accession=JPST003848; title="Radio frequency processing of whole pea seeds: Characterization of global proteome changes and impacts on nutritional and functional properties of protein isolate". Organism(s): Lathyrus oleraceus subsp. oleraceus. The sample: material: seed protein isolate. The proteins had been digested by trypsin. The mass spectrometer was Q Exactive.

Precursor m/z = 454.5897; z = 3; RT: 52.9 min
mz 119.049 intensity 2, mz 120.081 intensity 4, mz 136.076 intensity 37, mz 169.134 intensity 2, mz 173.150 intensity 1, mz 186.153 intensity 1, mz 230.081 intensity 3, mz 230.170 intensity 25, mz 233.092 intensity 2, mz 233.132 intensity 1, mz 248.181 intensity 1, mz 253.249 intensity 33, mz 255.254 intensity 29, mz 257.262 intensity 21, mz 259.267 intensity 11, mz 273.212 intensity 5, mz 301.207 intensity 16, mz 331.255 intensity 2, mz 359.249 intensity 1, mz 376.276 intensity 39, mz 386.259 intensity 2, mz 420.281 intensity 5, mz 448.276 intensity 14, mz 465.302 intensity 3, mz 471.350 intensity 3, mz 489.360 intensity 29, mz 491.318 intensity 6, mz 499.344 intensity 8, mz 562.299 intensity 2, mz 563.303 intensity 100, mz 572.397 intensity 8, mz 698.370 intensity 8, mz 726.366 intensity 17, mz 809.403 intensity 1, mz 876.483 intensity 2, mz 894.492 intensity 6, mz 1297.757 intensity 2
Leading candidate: [+229.1629]-AFDYM[+15.9949]LK[+229.1629]
Confidence in the match: 99%
Close rivals: none close
Elemental formula: C58[13C]8H102N10[15N]2O16S | Calculated monoisotopic mass: 1360.7467 Da | Share of listed intensity explained: 69%
Annotated peaks: 563.30 -> b3, 376.28 -> y1, 136.08 -> Y immonium, 489.36 -> y2, 230.17 -> intact tag, 726.37 -> b4, 301.21 -> b1, 448.28 -> b2, 698.37 -> a4, 572.40 -> y3-CH4SO, 273.21 -> a1, 420.28 -> a2, 120.08 -> F immonium, 471.35 -> y2-H2O, 359.25 -> y1-NH3, 809.40 -> b5-CH4SO